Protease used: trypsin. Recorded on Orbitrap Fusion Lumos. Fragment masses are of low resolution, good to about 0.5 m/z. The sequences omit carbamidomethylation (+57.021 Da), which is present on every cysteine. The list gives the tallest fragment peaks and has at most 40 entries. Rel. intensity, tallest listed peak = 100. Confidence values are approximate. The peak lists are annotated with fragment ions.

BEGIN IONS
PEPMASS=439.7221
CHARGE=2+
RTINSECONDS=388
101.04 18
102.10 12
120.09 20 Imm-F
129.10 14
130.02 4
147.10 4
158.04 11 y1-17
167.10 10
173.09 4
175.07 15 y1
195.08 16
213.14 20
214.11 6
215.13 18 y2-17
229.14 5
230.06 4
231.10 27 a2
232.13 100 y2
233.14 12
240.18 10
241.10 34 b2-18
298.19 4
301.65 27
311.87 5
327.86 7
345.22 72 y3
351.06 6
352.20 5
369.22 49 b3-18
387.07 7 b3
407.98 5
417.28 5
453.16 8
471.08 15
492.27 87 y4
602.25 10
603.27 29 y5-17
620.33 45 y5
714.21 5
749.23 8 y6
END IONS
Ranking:
1. EEQFLGR (prob. 99%)
Modifications: none
Elemental formula: C38H59N11O13
Backbone bonds with an ion: 6 of 6
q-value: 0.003
Neutral mass: 877.430 Da
Residues whose order the peaks leave open: none